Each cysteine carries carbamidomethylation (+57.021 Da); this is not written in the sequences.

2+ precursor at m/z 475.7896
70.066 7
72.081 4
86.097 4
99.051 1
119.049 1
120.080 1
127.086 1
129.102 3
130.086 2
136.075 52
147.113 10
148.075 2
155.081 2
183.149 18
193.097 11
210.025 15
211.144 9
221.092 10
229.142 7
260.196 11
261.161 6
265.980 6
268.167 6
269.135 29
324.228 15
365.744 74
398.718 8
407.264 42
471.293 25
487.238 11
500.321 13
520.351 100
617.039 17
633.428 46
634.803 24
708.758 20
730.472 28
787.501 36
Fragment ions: 147.113 = y1 | 260.196 = y2 | 407.264 = y3 | 520.351 = y4 | 633.428 = y5 | 730.472 = y6 | 365.744 = y6^2 | 787.501 = y7 | 221.092 = b2 | 129.102 = y1-H2O | 130.086 = y1-NH3 | 193.097 = a2 | 127.086 = internal-GP-CO | 155.081 = internal-GP | 183.149 = internal-PL-CO | 211.144 = internal-PL | 261.161 = internal-IF | 268.167 = internal-GPL | 324.228 = internal-PLI | 471.293 = internal-PLIF | 70.066 = imm(P) | 86.097 = imm(L/I) | 120.080 = imm(F) | 136.075 = imm(Y)
Match: YGPLIFLK - 0.99
Modifications: none | Calculated mass: 949.5637 Da | Error: +1.0 ppm | Bonds covered: 7 of 7 | Precursor neutral mass: 949.565 Da

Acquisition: Protease used: trypsin. Data acquired on Q Exactive.